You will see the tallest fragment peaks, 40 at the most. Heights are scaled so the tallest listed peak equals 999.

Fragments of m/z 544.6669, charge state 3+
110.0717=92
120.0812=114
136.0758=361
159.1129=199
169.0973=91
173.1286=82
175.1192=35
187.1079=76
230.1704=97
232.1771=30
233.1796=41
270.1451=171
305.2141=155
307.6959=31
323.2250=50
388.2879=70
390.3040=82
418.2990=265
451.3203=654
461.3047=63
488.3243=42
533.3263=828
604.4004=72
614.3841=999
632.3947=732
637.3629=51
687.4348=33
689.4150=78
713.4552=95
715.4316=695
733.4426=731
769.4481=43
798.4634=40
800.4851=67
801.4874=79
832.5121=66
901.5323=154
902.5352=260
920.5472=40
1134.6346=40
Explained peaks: 451.3203: y1; 614.3841: y2; 307.6959: y2++; 713.4552: y3; 800.4851: y4; 418.2990: b1; 533.3263: b2; 632.3947: b3; 733.4426: b4; 832.5121: b5; 715.4316: b4-H2O; 901.5323: b6-H2O; 390.3040: a1; 604.4004: a3; 159.1129: internal VS-CO; 169.0973: internal VS-H2O; 187.1079: internal VS; 136.0758: immonium Y; 305.2141: tag ion
First choice: [+304.2071]-IDVTVSVYK[+304.2071]
Probability: 0.99
Lower-ranked matches: nothing close
Theoretical neutral mass: 1630.9791 Da | Mass error: -0.1 ppm | Backbone bonds with an ion: 8 of 8 | From protein: Myomesin-2 (MYOM2, P54296) | Residues: 1429-1437 | Measured neutral mass: 1630.979 Da

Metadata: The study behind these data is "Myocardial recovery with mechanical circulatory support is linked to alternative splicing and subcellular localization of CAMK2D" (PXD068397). The sample is from Homo sapiens. The digestion used trypsin. Spectra from Q Exactive HF-X. Note that fragments of known charge are reported as if singly charged.